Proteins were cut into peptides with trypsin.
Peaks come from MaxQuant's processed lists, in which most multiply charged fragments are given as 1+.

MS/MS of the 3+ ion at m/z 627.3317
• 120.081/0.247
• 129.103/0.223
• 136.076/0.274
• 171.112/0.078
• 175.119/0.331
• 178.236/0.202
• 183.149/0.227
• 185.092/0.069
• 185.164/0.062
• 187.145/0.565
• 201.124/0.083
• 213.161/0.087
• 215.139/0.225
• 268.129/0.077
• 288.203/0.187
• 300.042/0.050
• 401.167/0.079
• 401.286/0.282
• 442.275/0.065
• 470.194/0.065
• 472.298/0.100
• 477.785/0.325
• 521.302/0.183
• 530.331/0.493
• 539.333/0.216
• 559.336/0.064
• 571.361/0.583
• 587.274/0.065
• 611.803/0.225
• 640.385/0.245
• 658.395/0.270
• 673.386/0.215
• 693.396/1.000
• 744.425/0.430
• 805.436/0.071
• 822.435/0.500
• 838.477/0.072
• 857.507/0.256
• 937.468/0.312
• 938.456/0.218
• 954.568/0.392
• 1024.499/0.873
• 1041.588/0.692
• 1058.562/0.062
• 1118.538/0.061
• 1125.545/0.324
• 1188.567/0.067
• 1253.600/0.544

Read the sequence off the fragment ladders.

Precursor m/z = 627.3317, charge = 3+, neutral mass = 1878.973 Da.

Starting from water plus a proton (19.018), the y series reads from the C-terminus:
y1 175.119: +156.101 = R
y2 288.203: +113.084 = L/I
y3 401.286: +113.083 = L/I
y4 530.331: +129.045 = E
y5 693.396: +163.065 = Y
y6 822.435: +129.039 = E
y7 937.468: +115.033 = D
y8 1024.499: +87.031 = S
y9 1125.545: +101.046 = T
MH+ minus the last y ion: 754.44 = a stretch that the mass alone does not identify

b ladder from the N-terminus, baseline proton = 1.007:
b? 472.298: +471.291 = a stretch that the mass alone does not identify
b? 571.361: +99.063 = V
b? 658.395: +87.034 = S
b? 1058.562: +400.167 = a stretch that the mass alone does not identify

Between the cleavages of b 658.395 and y 1125.545, by the precursor mass: 97.05 = P

Together the steps give {471.291}VSPTSDEYELLR, with each open stretch written as its mass. Each L may be isoleucine.

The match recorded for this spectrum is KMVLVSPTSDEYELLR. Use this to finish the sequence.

471.291 = KMVL (calculated 471.288)
The peptide's calculated mass is 1878.976 Da.

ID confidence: almost certain
Peaks accounted for: y5 (693.396) | y8 (1024.499) | b5 (571.361) | y6 (822.435) | y4 (530.331) | y1 (175.119) | y9 (1125.545) | y7 (937.468) | y3 (401.286) | imm Y (136.076) | b6 (658.395) | b6-18 (640.385) | y10^2+ (611.803) | y2 (288.203) | b4 (472.298) | internal VL (213.161) | internal PTSD (401.167) | b8-18 (838.477) | internal SP (185.092) | internal VL-28 (185.164) | b10 (1058.562)